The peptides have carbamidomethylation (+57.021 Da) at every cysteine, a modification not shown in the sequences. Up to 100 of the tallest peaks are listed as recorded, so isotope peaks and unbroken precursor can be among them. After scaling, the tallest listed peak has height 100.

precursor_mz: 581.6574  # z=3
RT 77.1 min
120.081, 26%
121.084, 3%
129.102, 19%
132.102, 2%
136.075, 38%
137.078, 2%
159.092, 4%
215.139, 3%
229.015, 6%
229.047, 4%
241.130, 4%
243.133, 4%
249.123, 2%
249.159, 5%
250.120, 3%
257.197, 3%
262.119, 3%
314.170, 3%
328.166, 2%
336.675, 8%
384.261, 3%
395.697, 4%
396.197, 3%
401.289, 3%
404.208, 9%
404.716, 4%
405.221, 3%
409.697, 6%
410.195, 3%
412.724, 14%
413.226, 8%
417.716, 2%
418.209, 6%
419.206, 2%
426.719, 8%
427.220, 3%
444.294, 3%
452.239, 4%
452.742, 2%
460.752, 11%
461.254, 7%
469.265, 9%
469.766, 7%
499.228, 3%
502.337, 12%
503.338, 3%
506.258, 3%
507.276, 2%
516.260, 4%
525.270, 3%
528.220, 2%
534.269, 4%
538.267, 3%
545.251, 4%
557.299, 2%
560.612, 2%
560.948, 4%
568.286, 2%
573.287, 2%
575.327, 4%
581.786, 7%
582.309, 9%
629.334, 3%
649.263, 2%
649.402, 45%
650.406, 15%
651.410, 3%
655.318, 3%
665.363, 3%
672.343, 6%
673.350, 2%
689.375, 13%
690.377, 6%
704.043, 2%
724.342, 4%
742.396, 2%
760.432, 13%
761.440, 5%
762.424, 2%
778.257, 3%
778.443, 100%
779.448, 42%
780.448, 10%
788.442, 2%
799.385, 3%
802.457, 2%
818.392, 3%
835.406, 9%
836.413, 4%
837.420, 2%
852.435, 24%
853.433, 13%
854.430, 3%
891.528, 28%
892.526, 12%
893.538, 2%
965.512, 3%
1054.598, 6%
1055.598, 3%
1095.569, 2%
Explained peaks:
- y1, 132.102
- y3, 401.289
- y4, 502.337
- y5, 649.402
- y6, 778.443
- y7, 891.528
- y8, 1054.598
- b2, 257.197
- b2 2+, 129.102
- b5, 575.327
- b6, 689.375
- b7, 852.435
- b7 2+, 426.719
- b8, 965.512
- y3-NH3, 384.261
- y6-H2O, 760.432
- b6-NH3, 672.343
- b6-NH3 2+, 336.675
- b7-NH3, 835.406
- b7-H2O 2+, 417.716
- b7-NH3 2+, 418.209
- internal IE-CO, 215.139
- internal IE, 243.133
- internal FT, 249.123
- internal NF, 262.119
- internal FTR, 405.221
- internal EFTR, 534.269
- internal FNYI, 538.267
- F immonium, 120.081
- Y immonium, 136.075
- F immonium 13C, 121.084
- Y immonium 13C, 137.078
- b7 2+ 13C, 427.220
- y4 13C, 503.338
- y5 13C, 650.406
- y5 13C2, 651.410
- b6-NH3 13C, 673.350
- b6 13C, 690.377
- y6-H2O 13C, 761.440
- y6 13C, 779.448
- y6 13C2, 780.448
- b7-NH3 13C, 836.413
- b7-NH3 13C2, 837.420
- b7 13C, 853.433
- b7 13C2, 854.430
- y7 13C, 892.526
- y8 13C, 1055.598
Likeliest peptide: KKGNFNYIEFTRIL (prob. 0.99)
Mods: none
Calculated monoisotopic mass: 1741.9515 Da
Error: -0.7 ppm
Explained intensity: 71%
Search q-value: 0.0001
Observed mass: 1741.950 Da

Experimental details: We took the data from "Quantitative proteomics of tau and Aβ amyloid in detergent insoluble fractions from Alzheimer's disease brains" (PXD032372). Organism(s): Homo sapiens. Experimental condition: material: frontal cortex; clinical group: Alzheimer's disease. Cleaved with Lys-N. Tandem mass spectra were obtained on Orbitrap Eclipse by means of HCD fragmentation.